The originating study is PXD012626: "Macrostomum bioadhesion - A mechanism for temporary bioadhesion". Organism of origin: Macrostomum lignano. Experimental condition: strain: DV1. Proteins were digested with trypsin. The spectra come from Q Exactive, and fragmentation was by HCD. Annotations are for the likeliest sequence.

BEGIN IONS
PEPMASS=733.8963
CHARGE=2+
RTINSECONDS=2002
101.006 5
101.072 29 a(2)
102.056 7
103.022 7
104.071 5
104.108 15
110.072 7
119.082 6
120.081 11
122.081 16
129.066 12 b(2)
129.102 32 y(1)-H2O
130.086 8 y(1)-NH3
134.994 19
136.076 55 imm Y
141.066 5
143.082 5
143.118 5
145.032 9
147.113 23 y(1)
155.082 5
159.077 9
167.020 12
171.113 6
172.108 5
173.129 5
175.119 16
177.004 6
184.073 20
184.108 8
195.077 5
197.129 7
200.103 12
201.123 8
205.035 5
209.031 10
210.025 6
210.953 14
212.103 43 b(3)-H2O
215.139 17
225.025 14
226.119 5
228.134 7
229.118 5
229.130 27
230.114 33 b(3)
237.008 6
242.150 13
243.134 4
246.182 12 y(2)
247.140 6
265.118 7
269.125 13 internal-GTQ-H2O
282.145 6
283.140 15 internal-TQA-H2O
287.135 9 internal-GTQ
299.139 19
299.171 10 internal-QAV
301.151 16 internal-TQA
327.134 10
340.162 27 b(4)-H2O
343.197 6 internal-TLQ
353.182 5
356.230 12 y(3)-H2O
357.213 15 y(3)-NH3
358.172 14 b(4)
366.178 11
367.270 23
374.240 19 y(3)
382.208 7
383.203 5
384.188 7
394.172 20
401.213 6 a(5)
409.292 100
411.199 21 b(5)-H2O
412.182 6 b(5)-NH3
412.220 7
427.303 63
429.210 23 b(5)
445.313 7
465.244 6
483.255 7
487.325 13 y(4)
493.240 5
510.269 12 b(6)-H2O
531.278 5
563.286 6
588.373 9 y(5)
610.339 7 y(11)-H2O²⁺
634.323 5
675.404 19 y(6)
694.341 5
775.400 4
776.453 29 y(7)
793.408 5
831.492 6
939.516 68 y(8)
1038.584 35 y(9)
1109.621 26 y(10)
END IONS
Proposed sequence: AGTQAVYTSTLQVK (prob. 0.99)
Chemical formula: C64H107N17O22 | Calculated mass: 1465.7777 Da | Share of listed intensity explained: 48% | Precursor neutral mass: 1465.778 Da | Residues whose order the peaks leave open: A1-G2